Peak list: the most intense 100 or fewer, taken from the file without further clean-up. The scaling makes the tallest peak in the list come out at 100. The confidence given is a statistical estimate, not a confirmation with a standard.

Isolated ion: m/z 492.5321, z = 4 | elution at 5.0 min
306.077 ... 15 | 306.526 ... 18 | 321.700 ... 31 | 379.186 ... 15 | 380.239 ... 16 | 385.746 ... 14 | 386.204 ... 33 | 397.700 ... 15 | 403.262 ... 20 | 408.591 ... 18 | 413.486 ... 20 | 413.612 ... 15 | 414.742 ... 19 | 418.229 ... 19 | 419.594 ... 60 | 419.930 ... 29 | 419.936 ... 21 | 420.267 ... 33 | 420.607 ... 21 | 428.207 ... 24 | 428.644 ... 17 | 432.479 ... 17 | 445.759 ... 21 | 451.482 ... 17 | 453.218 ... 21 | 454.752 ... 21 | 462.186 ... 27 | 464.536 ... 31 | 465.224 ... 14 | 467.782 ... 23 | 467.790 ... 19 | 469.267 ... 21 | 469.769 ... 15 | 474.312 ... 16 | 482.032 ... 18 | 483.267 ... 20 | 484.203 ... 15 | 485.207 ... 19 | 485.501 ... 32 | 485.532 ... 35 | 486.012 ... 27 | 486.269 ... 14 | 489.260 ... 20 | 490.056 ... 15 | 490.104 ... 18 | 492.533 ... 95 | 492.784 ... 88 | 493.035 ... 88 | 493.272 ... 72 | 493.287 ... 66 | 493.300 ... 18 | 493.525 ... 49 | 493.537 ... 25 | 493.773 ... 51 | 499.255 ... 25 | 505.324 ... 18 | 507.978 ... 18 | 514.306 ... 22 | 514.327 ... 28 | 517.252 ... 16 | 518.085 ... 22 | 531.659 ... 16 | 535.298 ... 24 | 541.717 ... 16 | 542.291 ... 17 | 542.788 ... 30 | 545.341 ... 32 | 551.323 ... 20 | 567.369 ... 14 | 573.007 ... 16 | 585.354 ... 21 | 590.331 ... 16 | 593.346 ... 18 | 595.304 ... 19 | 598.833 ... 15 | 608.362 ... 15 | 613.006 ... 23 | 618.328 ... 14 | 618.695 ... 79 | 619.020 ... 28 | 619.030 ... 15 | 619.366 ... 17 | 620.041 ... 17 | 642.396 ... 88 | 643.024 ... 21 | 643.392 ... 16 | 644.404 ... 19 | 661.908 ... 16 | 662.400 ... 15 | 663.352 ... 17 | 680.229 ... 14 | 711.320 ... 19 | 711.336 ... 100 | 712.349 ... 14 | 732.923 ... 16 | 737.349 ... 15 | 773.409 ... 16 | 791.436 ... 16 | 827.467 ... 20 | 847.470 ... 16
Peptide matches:
* [+42.0106]-AGEKAPDTKEKKPAAKKAG, 99%
Mods: acetylation on the N-terminus
Formula: C85H147N25O28
Calculated monoisotopic mass: 1966.0847 Da
Precursor mass error: +7.4 ppm
Bonds covered: 9 of 18
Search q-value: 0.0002
Source protein: Large ribosomal subunit protein eL6 (Rpl6, P47911)
Species: Mus musculus
Order taken from the database: G2-K4, P6-D7, T8-K11, K16-G19
Labelled peaks: 403.262: y4, 474.312: y5 +A, 545.341: y6 +A, 642.396: y7 +P, 321.700: y7++, 385.746: y8++ +K, 419.594: y12+++, 618.695: y18+++, 428.207: b4, 499.255: b5 +A, 711.336: b7 +PD, 663.352: b12++, 386.204: int(GEKA), 419.930: y12+++ isotope, 420.267: y12+++ 2nd isotope, 619.030: y18+++ isotope, 619.366: y18+++ 2nd isotope

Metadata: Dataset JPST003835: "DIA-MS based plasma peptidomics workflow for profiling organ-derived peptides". Derived from Mus musculus. The sample: material: liver; extract: endogenous peptide extract. Data were acquired on peptides that had not been treated with a protease. Tandem mass spectra were obtained on timsTOF HT.